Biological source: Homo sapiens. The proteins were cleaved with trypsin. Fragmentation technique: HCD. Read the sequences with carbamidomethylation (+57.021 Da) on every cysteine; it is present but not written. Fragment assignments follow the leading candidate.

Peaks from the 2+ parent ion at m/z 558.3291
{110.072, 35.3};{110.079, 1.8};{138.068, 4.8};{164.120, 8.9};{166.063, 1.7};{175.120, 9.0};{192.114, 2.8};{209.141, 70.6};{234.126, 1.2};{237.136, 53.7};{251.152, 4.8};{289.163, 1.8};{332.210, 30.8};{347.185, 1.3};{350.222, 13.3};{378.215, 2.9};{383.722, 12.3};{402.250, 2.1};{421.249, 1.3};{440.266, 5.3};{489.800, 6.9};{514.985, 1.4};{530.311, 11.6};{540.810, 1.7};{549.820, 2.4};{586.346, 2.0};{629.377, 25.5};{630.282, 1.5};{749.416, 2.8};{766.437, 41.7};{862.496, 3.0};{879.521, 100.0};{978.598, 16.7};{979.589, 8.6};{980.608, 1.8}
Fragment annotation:
mz,ion
110.072,H immonium
175.120,y1
209.141,a2
237.136,b2
251.152,int LH
289.163,y2
332.210,b3-H2O
350.222,b3
383.722,y6²⁺
402.250,y3
440.266,y7²⁺
489.800,y8²⁺
530.311,y4
549.820,parent-NH3²⁺
586.346,b5
629.377,y5
749.416,y6-NH3
766.437,y6
862.496,y7-NH3
879.521,y7
978.598,y8
Peptide: HVLHVQLNR, near certain, 99%
Modified residues: none
Elemental formula: C49H82N18O12
Share of listed intensity explained: 92%
Cleavages seen: 8 of 8
From protein: Delta(3,5)-Delta(2,4)-dienoyl-CoA isomerase, mitochondrial (ECH1, Q13011)
Stretches of unproven order: none